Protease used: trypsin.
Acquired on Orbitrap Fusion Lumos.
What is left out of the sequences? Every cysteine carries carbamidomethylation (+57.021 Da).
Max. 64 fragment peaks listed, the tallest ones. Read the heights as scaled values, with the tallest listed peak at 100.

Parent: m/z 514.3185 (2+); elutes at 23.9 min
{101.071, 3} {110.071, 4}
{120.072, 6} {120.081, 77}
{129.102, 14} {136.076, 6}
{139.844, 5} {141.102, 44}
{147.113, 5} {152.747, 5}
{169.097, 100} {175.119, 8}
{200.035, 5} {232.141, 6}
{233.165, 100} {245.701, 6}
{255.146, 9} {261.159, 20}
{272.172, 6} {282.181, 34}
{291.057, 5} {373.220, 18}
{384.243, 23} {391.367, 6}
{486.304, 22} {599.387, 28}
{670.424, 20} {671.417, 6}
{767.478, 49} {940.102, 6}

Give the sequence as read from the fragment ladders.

With m/z 514.3185 and charge 2+, the precursor has a neutral mass of 1026.622 Da.

y-ion ladder, read starting at the C-terminus, from H2O plus a proton (19.018):
y1 175.119: +156.101 = R
y2 272.172: +97.053 = P
y3 373.220: +101.048 = T
y4 486.304: +113.084 = L/I
y5 599.387: +113.083 = L/I
y6 670.424: +71.037 = A
y7 767.478: +97.054 = P
From the end of the y ladder to the whole peptide (MH+): 260.15 = a mass that would fit F + L/I

That gives <gap 260.15>PALLTPR; these steps do not settle the rest. Mass does not tell L from I, so L stands for either.

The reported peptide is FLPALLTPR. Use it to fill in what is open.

260.15: FL, 260.152 by calculation
Total: 1026.623 Da calculated, 1026.622 Da from the precursor.

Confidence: very strong
Peak identities: 233.165 [a2], 169.097 [internal PA], 120.081 [immonium F], 767.478 [y7], 141.102 [internal PA-CO], 282.181 [internal LPA], 599.387 [y5], 384.243 [y7^2], 486.304 [y4], 670.424 [y6], 261.159 [b2], 373.220 [y3], 255.146 [y2-NH3], 175.119 [y1], 272.172 [y2]